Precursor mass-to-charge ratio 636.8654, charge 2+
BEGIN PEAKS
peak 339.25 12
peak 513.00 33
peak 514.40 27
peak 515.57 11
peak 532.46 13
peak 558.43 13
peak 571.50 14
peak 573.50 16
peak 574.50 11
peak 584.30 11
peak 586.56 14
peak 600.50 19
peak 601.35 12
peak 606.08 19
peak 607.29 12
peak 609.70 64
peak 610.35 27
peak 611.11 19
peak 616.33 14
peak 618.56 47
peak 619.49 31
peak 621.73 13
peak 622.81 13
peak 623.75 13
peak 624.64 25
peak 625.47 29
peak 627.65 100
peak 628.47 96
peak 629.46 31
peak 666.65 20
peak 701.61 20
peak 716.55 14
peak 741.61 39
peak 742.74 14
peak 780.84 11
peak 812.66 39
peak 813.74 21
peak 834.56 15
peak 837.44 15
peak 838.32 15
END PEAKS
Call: EFALAIGPLDVK (confidence 90%)
Mods: none
Explained intensity: 18%
Labelled peaks: b5-H2O at 514.40 | b5-H2O isotope at 515.57 | b5 at 532.46 | y5 at 571.50 | y7 at 741.61 | y7 isotope at 742.74 | y8 at 812.66 | y8 isotope at 813.74

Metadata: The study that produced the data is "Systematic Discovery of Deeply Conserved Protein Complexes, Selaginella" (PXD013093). Species sampled: Selaginella moellendorffii. The sample: run type: fraction series; material: green tissue; extract: native protein extract, size exclusion chromatography; fraction: SEC fraction 05. Enzyme: trypsin. Acquisition was done on Orbitrap Fusion Lumos. Expect fragment mass errors of up to 0.5 m/z.